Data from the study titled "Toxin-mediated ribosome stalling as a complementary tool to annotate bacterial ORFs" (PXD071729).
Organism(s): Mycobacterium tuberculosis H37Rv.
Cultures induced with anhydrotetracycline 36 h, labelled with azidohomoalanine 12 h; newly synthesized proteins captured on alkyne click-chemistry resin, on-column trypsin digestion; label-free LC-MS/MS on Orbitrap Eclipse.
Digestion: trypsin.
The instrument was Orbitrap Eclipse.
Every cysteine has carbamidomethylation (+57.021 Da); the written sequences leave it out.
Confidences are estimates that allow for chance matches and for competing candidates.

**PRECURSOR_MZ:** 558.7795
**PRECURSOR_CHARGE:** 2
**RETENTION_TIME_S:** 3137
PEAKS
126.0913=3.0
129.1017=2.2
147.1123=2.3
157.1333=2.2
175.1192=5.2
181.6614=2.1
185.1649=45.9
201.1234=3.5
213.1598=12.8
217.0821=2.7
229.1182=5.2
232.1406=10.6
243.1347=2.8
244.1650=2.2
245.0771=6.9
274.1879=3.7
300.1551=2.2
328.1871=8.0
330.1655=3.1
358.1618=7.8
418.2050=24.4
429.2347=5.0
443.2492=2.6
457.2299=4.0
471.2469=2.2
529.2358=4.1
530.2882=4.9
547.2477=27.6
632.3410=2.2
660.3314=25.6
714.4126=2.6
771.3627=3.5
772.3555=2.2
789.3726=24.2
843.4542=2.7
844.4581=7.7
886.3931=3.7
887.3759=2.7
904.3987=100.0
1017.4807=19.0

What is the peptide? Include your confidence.
VLDELEGEGR
P(correct): 0.99

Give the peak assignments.
175.1192  y1 +R
232.1406  y2 +G
418.2050  y4 +GE
547.2477  y5 +E
660.3314  y6 +L
789.3726  y7 +E
904.3987  y8 +D
1017.4807  y9 +L
213.1598  b2 +VL
328.1871  b3 +D
457.2299  b4 +E
529.2358  y5-H2O
771.3627  y7-H2O
772.3555  y7-NH3
886.3931  y8-H2O
887.3759  y8-NH3
185.1649  a2
429.2347  a4
201.1234  int(LD-CO)
217.0821  int(DE-CO)
229.1182  int(LD)
243.1347  int(EL)
245.0771  int(DE)
300.1551  int(LEG)
358.1618  int(LDE)
471.2469  int(LDEL)

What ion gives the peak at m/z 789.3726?
m/z 789.3726 corresponds to y7, i.e. the last 7 residues (ELEGEGR), charge 1+.

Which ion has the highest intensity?
The m/z 904.3987 peak is y8, meaning the last 8 residues (DELEGEGR), charge 1+.

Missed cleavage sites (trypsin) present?
None present.